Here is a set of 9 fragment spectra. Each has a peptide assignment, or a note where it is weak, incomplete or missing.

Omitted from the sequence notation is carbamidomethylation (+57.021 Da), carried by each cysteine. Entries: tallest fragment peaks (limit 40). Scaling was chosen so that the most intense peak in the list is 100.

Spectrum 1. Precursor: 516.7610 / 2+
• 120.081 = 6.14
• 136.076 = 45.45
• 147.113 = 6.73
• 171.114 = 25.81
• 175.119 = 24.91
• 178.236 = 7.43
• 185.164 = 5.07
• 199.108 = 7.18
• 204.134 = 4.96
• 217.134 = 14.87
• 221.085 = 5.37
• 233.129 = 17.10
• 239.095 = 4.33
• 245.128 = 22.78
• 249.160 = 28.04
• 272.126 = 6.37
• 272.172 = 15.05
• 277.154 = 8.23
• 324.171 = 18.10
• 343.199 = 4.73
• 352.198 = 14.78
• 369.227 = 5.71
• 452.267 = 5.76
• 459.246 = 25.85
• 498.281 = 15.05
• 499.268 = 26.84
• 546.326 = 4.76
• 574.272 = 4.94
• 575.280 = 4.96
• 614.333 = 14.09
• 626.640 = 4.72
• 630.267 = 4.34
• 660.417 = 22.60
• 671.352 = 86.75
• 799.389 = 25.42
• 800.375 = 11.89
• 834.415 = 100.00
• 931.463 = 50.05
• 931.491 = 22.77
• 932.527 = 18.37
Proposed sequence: TPYGYIYR [confident, 99%]
Calculated monoisotopic mass: 1031.5076 Da; Mass error: -0.2 ppm; Bonds covered: 5 of 7; Order not shown by the fragments: Y5-Y7
Interpreted peaks: 136.076 (immonium Y), 171.114 (a2), 175.119 (y1), 199.108 (b2), 249.160 (int(YI-28)), 277.154 (int(YI)), 614.333 (y4), 671.352 (y5), 834.415 (y6), 931.463 (y7)

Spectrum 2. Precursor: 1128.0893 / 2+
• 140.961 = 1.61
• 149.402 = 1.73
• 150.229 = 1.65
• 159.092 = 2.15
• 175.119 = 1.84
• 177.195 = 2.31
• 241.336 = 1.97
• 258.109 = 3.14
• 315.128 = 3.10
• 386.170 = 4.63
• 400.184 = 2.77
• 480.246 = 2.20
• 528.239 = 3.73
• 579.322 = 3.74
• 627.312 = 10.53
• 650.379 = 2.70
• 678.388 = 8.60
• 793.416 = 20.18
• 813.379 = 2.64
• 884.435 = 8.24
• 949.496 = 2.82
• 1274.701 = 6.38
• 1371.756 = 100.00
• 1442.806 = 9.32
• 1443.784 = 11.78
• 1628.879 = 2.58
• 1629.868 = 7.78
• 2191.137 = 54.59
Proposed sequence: AAAGEQVWAPPGEVVVDGVYLK [probable, 90%]
Calculated monoisotopic mass: 2254.1634 Da; Mass error: +0.3 ppm; Bonds covered: 6 of 21; Organism: Trichoplusia ni; Order not shown by the fragments: A1-E5, P11-K22
Interpreted peaks: 159.092 (immonium W), 258.109 (int(EQ)), 315.128 (int(GEQ)), 386.170 (int(AGEQ)), 400.184 (b5), 480.246 (int(PPGEV)), 528.239 (b6), 627.312 (b7), 813.379 (b8), 884.435 (b9), 1274.701 (y12), 1371.756 (y13), 1442.806 (y14), 1628.879 (y15)

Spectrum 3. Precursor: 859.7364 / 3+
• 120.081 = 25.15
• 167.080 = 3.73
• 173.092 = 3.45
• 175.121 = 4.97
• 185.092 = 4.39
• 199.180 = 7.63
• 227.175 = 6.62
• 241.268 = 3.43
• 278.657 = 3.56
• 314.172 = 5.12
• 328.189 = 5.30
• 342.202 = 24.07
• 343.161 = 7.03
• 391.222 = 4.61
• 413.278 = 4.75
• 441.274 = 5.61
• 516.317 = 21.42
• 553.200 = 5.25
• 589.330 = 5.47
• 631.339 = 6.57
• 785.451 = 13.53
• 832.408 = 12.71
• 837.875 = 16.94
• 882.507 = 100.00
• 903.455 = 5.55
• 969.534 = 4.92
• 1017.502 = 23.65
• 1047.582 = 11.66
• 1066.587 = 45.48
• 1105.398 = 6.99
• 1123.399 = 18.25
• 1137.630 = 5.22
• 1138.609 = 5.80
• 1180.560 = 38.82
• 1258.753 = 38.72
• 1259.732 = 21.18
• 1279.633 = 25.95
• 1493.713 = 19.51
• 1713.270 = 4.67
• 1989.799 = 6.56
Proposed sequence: AASDSDSSEDSAVFAAPSPPVLNQSK [probable, 90%]
Calculated monoisotopic mass: 2576.1878 Da; Mass error: -0.2 ppm; Bonds covered: 7 of 25; Organism: Trichoplusia ni; Order not shown by the fragments: A1-A12, V13-A15, P20-V21, L22-K26
Interpreted peaks: 120.081 (immonium F), 173.092 (y3-17^2), 589.330 (y5), 785.451 (y7), 882.507 (y8), 969.534 (y9), 1066.587 (y10), 1105.398 (b12-18), 1123.399 (b12), 1137.630 (y11)

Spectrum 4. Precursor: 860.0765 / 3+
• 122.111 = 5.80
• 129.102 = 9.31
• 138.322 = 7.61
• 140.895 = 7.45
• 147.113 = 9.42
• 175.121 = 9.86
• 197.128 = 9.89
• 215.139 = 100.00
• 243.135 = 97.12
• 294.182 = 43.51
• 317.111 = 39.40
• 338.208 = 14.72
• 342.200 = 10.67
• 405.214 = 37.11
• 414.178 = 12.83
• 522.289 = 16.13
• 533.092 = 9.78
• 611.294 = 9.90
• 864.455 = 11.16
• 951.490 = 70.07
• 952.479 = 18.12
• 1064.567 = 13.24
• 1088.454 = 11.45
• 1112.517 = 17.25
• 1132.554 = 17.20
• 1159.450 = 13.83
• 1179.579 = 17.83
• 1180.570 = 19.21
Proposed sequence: ELIATSEHSTESNDISNDIVEFK [probable, 90%]
Calculated monoisotopic mass: 2577.2082 Da; Mass error: -0.2 ppm; Bonds covered: 8 of 22; Organism: Trichoplusia ni; Order not shown by the fragments: E1-L2, I3-N13, N17-I19, V20-E21
Interpreted peaks: 129.102 (y1-18), 147.113 (y1), 215.139 (a2), 243.135 (b2), 294.182 (y2), 317.111 (int(SND)), 338.208 (b3-18), 405.214 (y3-18), 522.289 (y4), 864.455 (y7), 951.490 (y8), 1064.567 (y9), 1179.579 (y10), 1180.570 (b11-18)

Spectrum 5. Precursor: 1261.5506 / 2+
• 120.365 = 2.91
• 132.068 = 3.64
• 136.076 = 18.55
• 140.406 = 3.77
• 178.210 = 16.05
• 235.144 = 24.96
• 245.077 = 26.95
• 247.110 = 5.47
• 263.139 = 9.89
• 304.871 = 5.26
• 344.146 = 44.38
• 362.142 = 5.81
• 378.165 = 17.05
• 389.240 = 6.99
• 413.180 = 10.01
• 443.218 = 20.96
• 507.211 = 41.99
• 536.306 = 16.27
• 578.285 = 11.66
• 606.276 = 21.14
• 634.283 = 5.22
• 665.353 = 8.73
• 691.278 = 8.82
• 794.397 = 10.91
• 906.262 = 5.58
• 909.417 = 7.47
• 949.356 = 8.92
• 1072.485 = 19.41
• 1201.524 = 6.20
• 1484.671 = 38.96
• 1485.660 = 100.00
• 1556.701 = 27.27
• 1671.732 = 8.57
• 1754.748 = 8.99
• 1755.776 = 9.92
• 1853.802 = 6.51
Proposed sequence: YVDEVVM[+15.9949]DAPWEYDEEFLEK [confident, 99%]
Calculated monoisotopic mass: 2521.0883 Da; Mass error: -0.7 ppm; Bonds covered: 12 of 19; Organism: Trichoplusia ni; Order not shown by the fragments: Y1-V2, V6-A9, P10-W11, L18-K20
Interpreted peaks: 136.076 (immonium Y), 235.144 (a2), 245.077 (int(DE)), 247.110 (int(VM[+15.9949])), 263.139 (b2), 344.146 (int(VDE)), 378.165 (b3), 389.240 (y3), 413.180 (int(PWE)), 507.211 (b4), 536.306 (y4), 578.285 (a5), 606.276 (b5), 665.353 (y5), 794.397 (y6), 909.417 (y7), 1072.485 (y8), 1201.524 (y9), 1484.671 (y11)

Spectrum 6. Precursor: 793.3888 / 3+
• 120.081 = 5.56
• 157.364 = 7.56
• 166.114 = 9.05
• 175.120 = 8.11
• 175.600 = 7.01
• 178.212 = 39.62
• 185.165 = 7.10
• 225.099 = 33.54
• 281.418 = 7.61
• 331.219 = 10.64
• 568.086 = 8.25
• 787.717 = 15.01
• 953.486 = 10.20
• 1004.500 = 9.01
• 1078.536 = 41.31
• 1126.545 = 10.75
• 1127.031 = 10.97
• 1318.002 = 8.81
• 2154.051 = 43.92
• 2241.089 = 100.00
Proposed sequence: HSFTAETFLGPELASGWTDRR [probable, 90%]
Calculated monoisotopic mass: 2377.1451 Da; Mass error: -0.2 ppm; Bonds covered: 5 of 20; Order not shown by the fragments: F3-T4, A5-D19
Interpreted peaks: 120.081 (immonium F), 166.114 (y2^2), 175.120 (y1), 225.099 (b2), 331.219 (y2), 787.717 (p-17^3), 953.486 (y17^2), 2154.051 (y19), 2241.089 (y20)

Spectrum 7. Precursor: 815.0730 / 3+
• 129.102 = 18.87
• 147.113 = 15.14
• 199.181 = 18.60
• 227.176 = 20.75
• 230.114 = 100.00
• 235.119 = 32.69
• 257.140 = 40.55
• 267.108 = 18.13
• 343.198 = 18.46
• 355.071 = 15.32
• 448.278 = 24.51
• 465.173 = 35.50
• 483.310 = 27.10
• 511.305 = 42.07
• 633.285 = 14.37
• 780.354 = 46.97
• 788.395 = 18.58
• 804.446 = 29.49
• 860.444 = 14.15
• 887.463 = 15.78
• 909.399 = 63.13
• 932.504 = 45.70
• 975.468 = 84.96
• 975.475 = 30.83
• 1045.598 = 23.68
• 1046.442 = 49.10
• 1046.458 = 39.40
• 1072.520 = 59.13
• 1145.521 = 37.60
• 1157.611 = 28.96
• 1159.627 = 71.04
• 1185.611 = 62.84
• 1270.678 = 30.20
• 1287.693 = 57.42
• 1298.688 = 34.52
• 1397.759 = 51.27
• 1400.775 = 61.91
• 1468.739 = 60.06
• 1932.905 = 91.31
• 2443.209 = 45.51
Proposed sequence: LLFHPHDDPLLVHEFEDNQK [confident, 99%]
Calculated monoisotopic mass: 2442.1968 Da; Mass error: +0.1 ppm; Bonds covered: 12 of 19; Organism: Trichoplusia ni; Order not shown by the fragments: F3-H4, P5-D7, E16-Q19
Interpreted peaks: 129.102 (y1-18), 147.113 (y1), 199.181 (a2), 227.176 (b2), 235.119 (int(HP)), 267.108 (int(HE)), 465.173 (int(PHDD)), 483.310 (a4), 511.305 (b4), 633.285 (y5), 780.354 (y6), 860.444 (b7), 909.399 (y7), 975.468 (b8), 1046.458 (y8), 1072.520 (b9), 1145.521 (y9), 1157.611 (a10), 1185.611 (b10), 1298.688 (b11), 1397.759 (b12), 1468.739 (y12), 1932.905 (y16), 2443.209 (p)

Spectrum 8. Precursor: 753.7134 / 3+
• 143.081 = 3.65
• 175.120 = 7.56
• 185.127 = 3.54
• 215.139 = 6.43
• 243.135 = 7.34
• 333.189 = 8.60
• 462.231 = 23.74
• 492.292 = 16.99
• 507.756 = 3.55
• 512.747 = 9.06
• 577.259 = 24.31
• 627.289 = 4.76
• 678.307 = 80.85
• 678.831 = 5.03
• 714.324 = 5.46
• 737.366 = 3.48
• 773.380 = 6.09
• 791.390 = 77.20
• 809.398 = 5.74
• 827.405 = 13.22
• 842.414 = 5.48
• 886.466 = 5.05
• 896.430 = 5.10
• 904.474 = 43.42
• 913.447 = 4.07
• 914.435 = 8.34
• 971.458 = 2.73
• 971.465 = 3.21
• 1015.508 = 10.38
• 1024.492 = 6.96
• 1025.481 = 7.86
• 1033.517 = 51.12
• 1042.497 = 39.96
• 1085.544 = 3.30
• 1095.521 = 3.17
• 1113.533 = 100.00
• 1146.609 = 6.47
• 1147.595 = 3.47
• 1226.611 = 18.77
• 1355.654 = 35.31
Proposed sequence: AAEAFHSLSQALEILTDESAR [confident, 99%]
Calculated monoisotopic mass: 2258.1179 Da; Mass error: +0.2 ppm; Bonds covered: 15 of 20; Organism: Trichoplusia ni; Order not shown by the fragments: E3-H6, S19-A20
Interpreted peaks: 143.081 (b2), 175.120 (y1), 185.127 (int(AL)), 215.139 (int(LT)), 243.135 (int(LE)), 333.189 (y3), 462.231 (y4), 512.747 (b10-18^2), 577.259 (y5), 627.289 (b6), 678.307 (y6), 714.324 (b7), 773.380 (y7-18), 791.390 (y7), 809.398 (b8-18), 827.405 (b8), 886.466 (y8-18), 896.430 (b9-18), 904.474 (y8), 914.435 (b9), 1015.508 (y9-18), 1024.492 (b10-18), 1033.517 (y9), 1042.497 (b10), 1085.544 (y20-18^2), 1095.521 (b11-18), 1113.533 (b11), 1146.609 (y10), 1226.611 (b12), 1355.654 (b13)

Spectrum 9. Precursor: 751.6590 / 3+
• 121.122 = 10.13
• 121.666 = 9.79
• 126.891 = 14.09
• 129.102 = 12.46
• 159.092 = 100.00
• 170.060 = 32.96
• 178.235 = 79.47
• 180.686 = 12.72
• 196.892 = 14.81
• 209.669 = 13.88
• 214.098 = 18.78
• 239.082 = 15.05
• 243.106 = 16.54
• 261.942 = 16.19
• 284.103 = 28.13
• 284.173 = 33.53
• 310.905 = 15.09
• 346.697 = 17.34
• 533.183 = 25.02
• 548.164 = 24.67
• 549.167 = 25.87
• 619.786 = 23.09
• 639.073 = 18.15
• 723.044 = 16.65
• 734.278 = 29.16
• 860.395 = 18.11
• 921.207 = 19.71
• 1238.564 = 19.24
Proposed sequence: WNQNDEDISGPHSTEQMHK [possible, 60%]
Interpreted peaks: 129.102 (y1-18), 159.092 (immonium W), 284.103 (b2-17), 284.173 (y2), 619.786 (y11^2), 860.395 (y7), 1238.564 (y11)

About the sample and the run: Species in the dataset: Spodoptera frugiperda and Trichoplusia ni. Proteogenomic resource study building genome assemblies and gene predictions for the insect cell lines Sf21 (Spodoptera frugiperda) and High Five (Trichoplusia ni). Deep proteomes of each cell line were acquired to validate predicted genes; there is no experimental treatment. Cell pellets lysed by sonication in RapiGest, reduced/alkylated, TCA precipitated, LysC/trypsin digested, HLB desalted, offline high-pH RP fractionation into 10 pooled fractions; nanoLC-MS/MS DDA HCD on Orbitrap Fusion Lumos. Protein cleavage by trypsin. Note that fragments of known charge are reported as if singly charged.